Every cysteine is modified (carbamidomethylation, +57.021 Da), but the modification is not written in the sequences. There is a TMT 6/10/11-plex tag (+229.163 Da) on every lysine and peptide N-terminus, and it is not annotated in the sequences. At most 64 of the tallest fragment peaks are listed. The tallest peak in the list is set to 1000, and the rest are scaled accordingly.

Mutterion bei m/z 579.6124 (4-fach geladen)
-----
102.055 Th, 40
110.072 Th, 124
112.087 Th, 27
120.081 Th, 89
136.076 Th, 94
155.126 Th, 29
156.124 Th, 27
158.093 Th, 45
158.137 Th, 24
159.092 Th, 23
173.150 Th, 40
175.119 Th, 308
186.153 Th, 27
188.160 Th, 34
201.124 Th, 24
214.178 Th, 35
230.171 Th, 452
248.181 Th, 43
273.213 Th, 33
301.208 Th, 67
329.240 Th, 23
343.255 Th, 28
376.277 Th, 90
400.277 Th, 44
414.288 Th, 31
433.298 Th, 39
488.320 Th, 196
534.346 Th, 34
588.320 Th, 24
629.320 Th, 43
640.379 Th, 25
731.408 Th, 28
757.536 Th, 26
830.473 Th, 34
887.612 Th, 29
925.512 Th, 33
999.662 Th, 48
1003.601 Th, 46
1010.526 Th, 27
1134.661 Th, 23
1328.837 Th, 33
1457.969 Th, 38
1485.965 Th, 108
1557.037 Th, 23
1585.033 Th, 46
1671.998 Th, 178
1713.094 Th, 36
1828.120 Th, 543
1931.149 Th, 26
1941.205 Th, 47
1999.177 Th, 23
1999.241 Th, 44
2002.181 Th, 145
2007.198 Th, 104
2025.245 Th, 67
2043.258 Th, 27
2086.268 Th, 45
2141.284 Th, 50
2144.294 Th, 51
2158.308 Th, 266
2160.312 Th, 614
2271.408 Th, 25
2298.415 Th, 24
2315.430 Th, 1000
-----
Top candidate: AVKLEKEVQDLTVR
Probability correct: 0.99
Mods: only the fixed ones | Calculated mass: 2314.4193 Da | Precursor mass error: +0.5 ppm | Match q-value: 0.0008 | Protein: GrpE protein homolog 2, mitochondrial (GRPEL2, Q8TAA5) | Protein's organism: Homo sapiens | Measured neutral mass: 2314.420 Da | Stretches of unproven order: L4-E5, K6-E7, T12-V13
Ion assignments: 102.055 is immonium E, 112.087 is immonium R-NH3, 158.093 is y1-NH3, 175.119 is y1, 230.171 is cleaved tag, 273.213 is a1, 301.208 is b1, 400.277 is b2, 488.320 is y4, 731.408 is y6, 757.536 is b3, 830.473 is y7, 999.662 is b5, 1457.969 is a7, 1485.965 is b7, 1557.037 is a8, 1585.033 is b8, 1713.094 is b9, 1828.120 is b10, 1941.205 is b11, 2315.430 is precursor

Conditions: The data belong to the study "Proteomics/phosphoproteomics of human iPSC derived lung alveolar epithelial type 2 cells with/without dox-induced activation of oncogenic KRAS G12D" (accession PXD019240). The biological source of the sample is Homo sapiens. Experimental condition: strain: iPSC line with NKX2-1 GFP and SFTPC tdTomato reporters; material: iPSC-derived alveolar epithelial type 2 cells; genotype: doxycycline-inducible KRAS G12D in AAVS1; extract: whole proteome; tmt mix: doxycycline vs vehicle. Proteolysis: trypsin. The experiment used Q Exactive HF-X as its mass spectrometer. The peak lists were processed by MaxQuant, which moves fragments of known charge to their 1+ m/z.